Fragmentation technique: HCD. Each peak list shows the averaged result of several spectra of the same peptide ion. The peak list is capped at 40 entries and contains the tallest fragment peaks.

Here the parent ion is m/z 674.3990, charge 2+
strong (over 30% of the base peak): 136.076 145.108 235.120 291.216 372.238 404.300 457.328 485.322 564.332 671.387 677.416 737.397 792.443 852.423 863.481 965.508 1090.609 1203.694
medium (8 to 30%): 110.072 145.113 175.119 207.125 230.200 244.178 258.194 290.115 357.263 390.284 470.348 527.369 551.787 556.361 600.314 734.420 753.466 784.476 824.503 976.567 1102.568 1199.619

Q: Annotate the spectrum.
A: 291.216 [y1 +K[iTRAQ4plex]] | 404.300 [y2 +I] | 564.332 [y3 +C[Carbamidomethyl]] | 677.416 [y4 +I] | 792.443 [y5 +D] | 863.481 [y6 +A] | 976.567 [y7 +I] | 1090.609 [y8 +N] | 258.194 [b1 +[iTRAQ4plex]-I] | 372.238 [b2 +N] | 485.322 [b3 +I] | 556.361 [b4 +A] | 671.387 [b5 +D] | 784.476 [b6 +I] | 230.200 [a1] | 457.328 [a3] | 145.108 [cleaved tag]

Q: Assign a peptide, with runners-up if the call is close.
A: [iTRAQ4plex]-INIADIC[Carbamidomethyl]IK[iTRAQ4plex]
Match confidence: 99%

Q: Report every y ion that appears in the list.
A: y1, y2, y3, y4, y5, y6, y7 and y8.

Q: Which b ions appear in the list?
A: b1, b2, b3, b4, b5 and b6.

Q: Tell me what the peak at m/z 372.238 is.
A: You are looking at b2 at m/z 372.238, which corresponds to the first 2 residues (IN), charge 1+.